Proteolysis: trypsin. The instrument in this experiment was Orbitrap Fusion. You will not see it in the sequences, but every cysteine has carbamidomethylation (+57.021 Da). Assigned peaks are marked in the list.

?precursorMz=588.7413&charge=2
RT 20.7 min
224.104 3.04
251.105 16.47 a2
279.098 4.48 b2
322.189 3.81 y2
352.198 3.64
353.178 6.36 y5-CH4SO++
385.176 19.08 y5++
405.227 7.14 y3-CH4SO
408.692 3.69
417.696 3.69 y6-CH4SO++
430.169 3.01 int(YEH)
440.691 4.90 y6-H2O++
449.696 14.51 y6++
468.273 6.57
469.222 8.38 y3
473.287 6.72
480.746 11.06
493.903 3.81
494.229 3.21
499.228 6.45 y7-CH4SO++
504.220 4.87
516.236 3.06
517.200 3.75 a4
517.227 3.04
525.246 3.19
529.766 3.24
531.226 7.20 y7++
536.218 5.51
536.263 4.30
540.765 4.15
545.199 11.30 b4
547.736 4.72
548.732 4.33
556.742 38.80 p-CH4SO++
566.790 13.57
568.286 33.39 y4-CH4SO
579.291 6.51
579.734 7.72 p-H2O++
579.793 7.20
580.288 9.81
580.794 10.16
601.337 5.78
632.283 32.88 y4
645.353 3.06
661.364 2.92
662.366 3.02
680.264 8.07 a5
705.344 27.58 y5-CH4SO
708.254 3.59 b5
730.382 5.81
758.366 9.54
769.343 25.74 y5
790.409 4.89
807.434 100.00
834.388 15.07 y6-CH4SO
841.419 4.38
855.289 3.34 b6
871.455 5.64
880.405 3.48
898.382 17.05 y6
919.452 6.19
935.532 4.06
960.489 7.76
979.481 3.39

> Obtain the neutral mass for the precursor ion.
With 1.00728 as the proton mass, (m/z − 1.00728) × 2 = 1175.468 Da.

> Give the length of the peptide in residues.
8 amino acid residues.

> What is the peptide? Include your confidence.
DYEHYM[Oxidation]FR, 0.99
Likely co-fragmented peptide: TREEIELMR (2+, m/z 588.80): b4 (516.236), y5 (661.364), b6 (758.366), y6 (790.409), b7 (871.455), y7 (919.452)